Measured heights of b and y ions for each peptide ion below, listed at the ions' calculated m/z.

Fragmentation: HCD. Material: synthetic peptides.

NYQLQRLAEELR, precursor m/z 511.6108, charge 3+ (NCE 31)
[175.119 68] y1+
[278.114 58] b2+
[288.203 57] y2+
[402.212 24] b6++
[406.172 56] b3+
[417.246 46] y3+
[443.759 75] y7++
[507.788 197] y8++
[519.256 6] b4+
[546.288 82] y4+
[564.330 620] y9++
[617.325 74] y5+
[628.359 999] y10++
[647.315 4] b5+
[709.891 165] y11++
[730.409 42] y6+
[803.416 8] b6+

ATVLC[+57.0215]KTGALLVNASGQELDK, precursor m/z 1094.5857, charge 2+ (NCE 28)
[147.113 79] y1+
[262.140 220] y2+
[272.160 210] b3+
[375.224 202] y3+
[385.245 307] b4+
[504.266 265] y4+
[545.275 207] b5+
[632.325 112] y5+
[673.370 189] b6+
[689.346 356] y6+
[774.418 510] b7+
[776.378 338] y7+
[822.452 275] y16++
[831.439 147] b8+
[847.416 289] y8+
[902.467 680] y17++
[902.476 680] b9+
[959.009 319] y18++
[961.458 999] y9+
[1008.543 135] y19++
[1015.560 325] b10+
[1060.527 755] y10+
[1128.645 262] b11+
[1173.611 621] y11+
[1227.713 374] b12+
[1286.695 420] y12+
[1341.756 94] b13+
[1357.732 279] y13+
[1412.793 84] b14+
[1414.754 678] y14+
[1499.825 85] b15+
[1515.801 988] y15+
[1643.896 291] y16+
[1803.927 324] y17+
[1813.948 73] b18+

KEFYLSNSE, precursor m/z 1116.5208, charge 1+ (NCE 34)
[148.060 43] y1+
[235.092 310] y2+
[258.145 776] b2+
[349.135 128] y3+
[405.213 700] b3+
[436.167 158] y4+
[549.251 134] y5+
[568.277 883] b4+
[681.361 999] b5+
[712.315 127] y6+
[768.393 451] b6+
[859.383 48] y7+
[882.436 210] b7+
[969.468 184] b8+

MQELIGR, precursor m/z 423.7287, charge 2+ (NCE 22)
[175.119 20] y1+
[232.140 111] y2+
[260.106 398] b2+
[345.224 133] y3+
[358.208 106] y6++
[389.149 118] b3+
[458.309 211] y4+
[502.233 47] b4+
[587.351 999] y5+
[615.317 12] b5+
[715.410 261] y6+

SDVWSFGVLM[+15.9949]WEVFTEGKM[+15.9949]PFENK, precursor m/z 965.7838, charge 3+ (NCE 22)
[203.066 75] b2+
[302.135 467] b3+
[488.214 223] b4+
[575.246 261] b5+
[634.320 78] y5+
[722.314 105] b6+
[779.336 56] b7+
[878.404 99] b8+
[879.414 136] y14++
[952.932 112] y15++
[1009.474 619] y16++
[1059.008 161] y17++
[1087.518 999] y18++
[1161.053 461] y19++
[1204.569 733] y20++
[1297.608 326] y21++

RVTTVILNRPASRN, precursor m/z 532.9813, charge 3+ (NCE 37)
[133.061 460] y1+
[256.177 41] b2+
[272.646 129] y5++
[289.162 18] y2+
[335.716 50] b6++
[350.696 59] y6++
[357.224 34] b3+
[376.194 70] y3+
[407.718 29] y7++
[447.231 91] y4+
[458.272 308] b4+
[464.260 42] y8++
[520.802 79] y9++
[544.284 999] y5+
[557.341 974] b5+
[570.336 39] y10++
[611.375 140] b11++
[620.860 72] y11++
[654.891 214] b12++
[670.425 721] b6+
[671.383 371] y12++
[720.918 249] y13++
[783.509 160] b7+
[897.552 89] b8+

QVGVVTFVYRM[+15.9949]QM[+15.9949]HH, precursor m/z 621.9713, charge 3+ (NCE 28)
[156.077 508] y1+
[228.134 166] b2+
[285.156 41] b3+
[293.136 26] y2+
[384.224 30] b4+
[440.171 10] y3+
[517.718 51] y7++
[567.253 50] y8++
[640.787 209] y9++
[691.311 770] y10++
[740.845 999] y11++
[790.379 56] y12++
[818.890 905] y13++
[854.919 38] b14++
[868.424 53] y14++
[1034.429 11] y7+